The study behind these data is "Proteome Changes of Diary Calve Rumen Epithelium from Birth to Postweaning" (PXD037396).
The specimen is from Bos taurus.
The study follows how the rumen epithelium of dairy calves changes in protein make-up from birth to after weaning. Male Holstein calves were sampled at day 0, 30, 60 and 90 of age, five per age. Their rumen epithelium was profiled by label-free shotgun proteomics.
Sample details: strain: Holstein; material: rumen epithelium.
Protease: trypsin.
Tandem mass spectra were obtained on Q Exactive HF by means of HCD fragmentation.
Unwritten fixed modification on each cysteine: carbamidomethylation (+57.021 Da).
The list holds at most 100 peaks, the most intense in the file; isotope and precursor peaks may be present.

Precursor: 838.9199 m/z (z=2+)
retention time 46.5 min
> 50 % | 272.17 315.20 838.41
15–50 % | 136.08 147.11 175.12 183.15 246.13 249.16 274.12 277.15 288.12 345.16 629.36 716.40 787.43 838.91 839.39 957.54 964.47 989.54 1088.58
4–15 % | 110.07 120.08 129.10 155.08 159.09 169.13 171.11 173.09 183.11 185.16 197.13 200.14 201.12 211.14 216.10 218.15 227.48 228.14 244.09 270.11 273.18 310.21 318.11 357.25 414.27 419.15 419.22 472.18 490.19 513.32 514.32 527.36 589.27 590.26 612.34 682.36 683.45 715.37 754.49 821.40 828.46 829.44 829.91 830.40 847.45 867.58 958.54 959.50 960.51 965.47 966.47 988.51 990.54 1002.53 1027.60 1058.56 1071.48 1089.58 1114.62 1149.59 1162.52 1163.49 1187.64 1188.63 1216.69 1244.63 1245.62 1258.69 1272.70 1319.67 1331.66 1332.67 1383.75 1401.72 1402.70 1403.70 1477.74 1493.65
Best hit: TADMAVMGLASPLNTGK, confident
Modified residues: none; Elemental formula: C70H121N19O24S2; Mass error: -1.2 ppm; Share of listed intensity explained: 22%; Bonds covered: 11 of 16; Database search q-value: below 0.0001; Protein match: Collagen type XV alpha 1 chain (COL15A1, F1MUC5); Position in protein: 1339-1355; Measured neutral mass: 1675.825 Da; Residues the ladder does not order: T1-A2, G8-L9, P12-L13, N14-G16
Annotated peaks:
mz,ion
147.11,y1
419.22,y4
629.36,y6
716.40,y7
787.43,y8
957.54,y10
1088.58,y11
1187.64,y12
1258.69,y13
173.09,b2
288.12,b3
490.19,b5
589.27,b6
129.10,y1-18
612.34,y6-17
155.08,b2-18
270.11,b3-18
472.18,b5-18
829.91,parent-18^2
830.40,parent-17^2
318.11,ADM internal
958.54,y10 13C
1089.58,y11 13C